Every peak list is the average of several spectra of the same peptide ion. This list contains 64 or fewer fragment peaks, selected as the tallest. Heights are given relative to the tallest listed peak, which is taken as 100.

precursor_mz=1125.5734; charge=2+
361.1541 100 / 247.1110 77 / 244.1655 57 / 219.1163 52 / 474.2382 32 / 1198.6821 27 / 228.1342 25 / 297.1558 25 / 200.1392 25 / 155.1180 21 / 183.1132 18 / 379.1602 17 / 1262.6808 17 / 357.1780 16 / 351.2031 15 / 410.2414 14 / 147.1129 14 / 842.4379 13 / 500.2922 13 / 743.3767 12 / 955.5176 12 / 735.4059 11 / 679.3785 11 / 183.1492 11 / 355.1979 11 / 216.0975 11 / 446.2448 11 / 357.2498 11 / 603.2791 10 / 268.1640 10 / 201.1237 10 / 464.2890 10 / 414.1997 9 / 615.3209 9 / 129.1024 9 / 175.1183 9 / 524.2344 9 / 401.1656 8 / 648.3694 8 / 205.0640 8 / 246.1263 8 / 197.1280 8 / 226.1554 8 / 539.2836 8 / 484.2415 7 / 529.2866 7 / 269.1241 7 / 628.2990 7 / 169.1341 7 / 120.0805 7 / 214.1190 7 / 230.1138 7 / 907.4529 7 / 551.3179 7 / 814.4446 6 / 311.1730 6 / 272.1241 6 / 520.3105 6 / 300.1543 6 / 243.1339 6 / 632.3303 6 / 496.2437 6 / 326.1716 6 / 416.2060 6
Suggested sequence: M[Oxidation]VN[Deamidated]LEGVDIPLGM[Oxidation]ISQYLPK (90%)
Theoretical neutral mass: 2249.1323 Da | Explained intensity: 51% | Organism: Escherichia coli
What each peak is: y1 (147.1129), y2 (244.1655), y3 (357.2498), y4 (520.3105), y5 (648.3694), y6 (735.4059), y11 (1262.6808), b2 (247.1110), y1-H2O (129.1024), y2-H2O (226.1554), y11-CH4SO (1198.6821), y12-H2O^2 (679.3785), b2-CH4SO (183.1132), a2 (219.1163), PLG internal (268.1640), GVD internal (272.1241), LEG internal (300.1543), DIP internal (326.1716), SQY-H2O internal (361.1541), SQY internal (379.1602), EGVD internal (401.1656), PLGM[Oxidation]IS internal (615.3209)

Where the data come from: Species: Escherichia coli. Ion dissociation was performed by HCD.